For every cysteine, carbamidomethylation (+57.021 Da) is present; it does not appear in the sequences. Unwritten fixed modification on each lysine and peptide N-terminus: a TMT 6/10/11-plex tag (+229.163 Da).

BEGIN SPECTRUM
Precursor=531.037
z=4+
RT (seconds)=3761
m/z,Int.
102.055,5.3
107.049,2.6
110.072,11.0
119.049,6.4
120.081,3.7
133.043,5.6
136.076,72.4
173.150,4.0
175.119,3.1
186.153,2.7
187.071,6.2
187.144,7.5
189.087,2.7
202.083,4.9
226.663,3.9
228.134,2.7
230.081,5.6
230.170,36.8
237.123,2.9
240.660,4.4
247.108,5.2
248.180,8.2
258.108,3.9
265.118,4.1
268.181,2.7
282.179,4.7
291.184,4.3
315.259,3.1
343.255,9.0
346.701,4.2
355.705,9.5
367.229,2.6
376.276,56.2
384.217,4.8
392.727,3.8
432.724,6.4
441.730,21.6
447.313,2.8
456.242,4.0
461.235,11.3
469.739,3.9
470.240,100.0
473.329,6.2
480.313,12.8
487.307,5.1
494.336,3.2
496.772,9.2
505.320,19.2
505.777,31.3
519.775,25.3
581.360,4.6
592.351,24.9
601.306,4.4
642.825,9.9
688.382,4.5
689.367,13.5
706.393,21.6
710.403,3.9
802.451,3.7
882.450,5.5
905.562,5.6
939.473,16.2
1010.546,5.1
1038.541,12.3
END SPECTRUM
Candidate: LHTEGDGVYTLNSEK - secure, 99%
Modifications: only the fixed ones | Molecular formula: C87[13C]8H151N21[15N]2O31 | Matched intensity: 81% | Backbone bonds with an ion: 13 of 14 | Precursor neutral mass: 2120.119 Da | Order taken from the database: T10-L11
Annotated peaks: 376.28 -> y1, 505.32 -> y2, 592.35 -> y3, 706.39 -> y4, 343.26 -> b1, 480.31 -> b2, 240.66 -> b2 2+, 581.36 -> b3, 291.18 -> b3 2+, 710.40 -> b4, 355.71 -> b4 2+, 384.22 -> b5 2+, 882.45 -> b6, 441.73 -> b6 2+, 939.47 -> b7, 470.24 -> b7 2+, 1038.54 -> b8, 519.78 -> b8 2+, 601.31 -> b9 2+, 487.31 -> y2-H2O, 688.38 -> y4-H2O, 689.37 -> y4-NH3, 802.45 -> y5-NH3, 282.18 -> b3-H2O 2+, 346.70 -> b4-H2O 2+, 432.72 -> b6-H2O 2+, 461.24 -> b7-H2O 2+, 642.83 -> b10-H2O 2+, 315.26 -> a1, 1010.55 -> a8, 187.07 -> int(EG), 202.08 -> int(NS), 228.13 -> int(LN), 237.12 -> int(YT-CO), 247.11 -> int(YT-H2O), 265.12 -> int(YT), 102.06 -> imm E, 110.07 -> imm H, 136.08 -> imm Y, 230.17 -> tag ion

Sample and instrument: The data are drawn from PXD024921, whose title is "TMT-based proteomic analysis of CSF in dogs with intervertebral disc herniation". Species of origin: Canis lupus familiaris. Recorded for this sample: material: cerebrospinal fluid; multiplexed groups: intervertebral disc herniation and healthy control, with pooled internal standard. The proteins were cleaved with trypsin. Spectra from Q Exactive Plus.